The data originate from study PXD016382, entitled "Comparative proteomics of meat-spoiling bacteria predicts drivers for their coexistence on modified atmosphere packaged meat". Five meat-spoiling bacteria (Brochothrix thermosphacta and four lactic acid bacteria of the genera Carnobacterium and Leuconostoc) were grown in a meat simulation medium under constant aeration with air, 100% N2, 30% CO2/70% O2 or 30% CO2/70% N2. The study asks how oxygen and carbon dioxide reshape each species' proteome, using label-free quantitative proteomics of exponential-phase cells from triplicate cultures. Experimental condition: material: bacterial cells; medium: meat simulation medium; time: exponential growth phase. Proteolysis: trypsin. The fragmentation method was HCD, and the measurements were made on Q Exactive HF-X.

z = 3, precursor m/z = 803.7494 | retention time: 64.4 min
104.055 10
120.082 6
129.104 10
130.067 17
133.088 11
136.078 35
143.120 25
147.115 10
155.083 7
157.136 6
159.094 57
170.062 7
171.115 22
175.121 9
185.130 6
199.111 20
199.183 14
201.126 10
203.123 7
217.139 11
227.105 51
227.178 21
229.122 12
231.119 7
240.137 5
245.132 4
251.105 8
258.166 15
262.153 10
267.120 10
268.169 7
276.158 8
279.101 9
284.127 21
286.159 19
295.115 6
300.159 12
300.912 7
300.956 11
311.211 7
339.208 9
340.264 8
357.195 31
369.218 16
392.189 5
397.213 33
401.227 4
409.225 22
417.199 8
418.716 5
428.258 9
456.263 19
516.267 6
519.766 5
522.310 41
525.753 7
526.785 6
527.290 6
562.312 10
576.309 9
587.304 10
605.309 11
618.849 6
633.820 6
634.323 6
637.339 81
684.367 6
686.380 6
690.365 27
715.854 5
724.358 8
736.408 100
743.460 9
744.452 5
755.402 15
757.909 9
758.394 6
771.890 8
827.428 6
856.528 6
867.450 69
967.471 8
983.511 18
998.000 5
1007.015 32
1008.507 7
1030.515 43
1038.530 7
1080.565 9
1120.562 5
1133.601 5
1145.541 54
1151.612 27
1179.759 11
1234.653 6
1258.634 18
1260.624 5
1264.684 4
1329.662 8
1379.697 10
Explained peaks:
  104.055 imm M
  120.082 imm F
  136.078 imm Y
  143.120 a2
  155.083 int(GP)
  157.136 int(LA-CO)
  171.115 b2
  175.121 y1
  185.130 int(LA)
  199.111 int(PT)
  201.126 int(DL-CO)
  203.123 int(MV-CO)
  227.105 int(PE)
  229.122 int(DL)
  231.119 int(MV)
  251.105 int(DY-CO)
  262.153 y2
  267.120 int(YM-CO)
  268.169 b3
  279.101 int(DY)
  284.127 int(GPE)
  295.115 int(YM)
  300.159 int(DLA)
  369.218 a4
  392.189 int(LDY)
  397.213 b4
  409.225 y3
  428.258 int(KDLA)
  522.310 y4
  576.309 b11²⁺
  637.339 y5
  684.367 int(PTEKDL)
  690.365 b13²⁺
  724.358 b7
  736.408 y6
  771.890 b14²⁺
  867.450 y7
  967.471 b9
  998.000 y17-H2O²⁺
  1007.015 y17²⁺
  1030.515 y8
  1080.565 b10
  1133.601 b11-H2O
  1145.541 y9
  1151.612 b11
  1258.634 y10
  1264.684 b12
  1329.662 y11
Candidates: {"LGPEPTEKDLALDYMVDIFSR": "99%"}
Modified residues: none; Chemical formula: C108H169N25O35S; Monoisotopic mass: 2408.1934 Da; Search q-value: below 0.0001; Source protein: Formamidopyrimidine-DNA glycosylase (mutM, A0A9Q3XUE7); Protein positions: 134-154; Stretches of unproven order: L1-G2, P5-E7, K8-D9